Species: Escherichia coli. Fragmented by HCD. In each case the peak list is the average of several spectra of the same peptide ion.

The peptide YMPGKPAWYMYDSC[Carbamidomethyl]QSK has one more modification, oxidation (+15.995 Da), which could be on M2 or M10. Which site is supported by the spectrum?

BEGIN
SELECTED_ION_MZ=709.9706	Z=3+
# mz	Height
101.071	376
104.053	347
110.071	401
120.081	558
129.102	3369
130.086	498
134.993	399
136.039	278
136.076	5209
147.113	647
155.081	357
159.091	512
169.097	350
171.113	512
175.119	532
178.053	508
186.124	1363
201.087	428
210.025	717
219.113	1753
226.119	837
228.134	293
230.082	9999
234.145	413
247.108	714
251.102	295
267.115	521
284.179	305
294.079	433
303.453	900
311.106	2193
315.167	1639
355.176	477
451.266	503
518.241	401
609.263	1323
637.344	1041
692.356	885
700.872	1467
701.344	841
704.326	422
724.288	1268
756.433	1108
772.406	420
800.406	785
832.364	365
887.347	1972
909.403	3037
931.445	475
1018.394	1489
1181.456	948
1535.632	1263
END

The modification must be on M2, not on M10, to fit b2 at 311.106, y15++ at 909.403 and y8 at 1018.394. site: M2 | peptide: YM[Oxidation]PGKPAWYMYDSC[Carbamidomethyl]QSK.

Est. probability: 99%
Peak assignments: y1 +K at 147.113, y2 +S at 234.145, y5 +SC[Carbamidomethyl]Q at 609.263, y6 +D at 724.288, y7 +Y at 887.347, y8 +M at 1018.394, y9 +Y at 1181.456, y12 +PAW at 1535.632, y13++ +K at 832.364, y15++ +PG at 909.403, b2 +YM[Oxidation] at 311.106, y1-H2O at 129.102, y1-NH3 at 130.086, b2-CH4SO at 247.108, PAW internal at 355.176, PGKPA internal at 451.266, PAWY internal at 518.241, PGKPAW internal at 637.344, immonium Q at 101.071, immonium M at 104.053, immonium Y at 136.076, immonium W at 159.091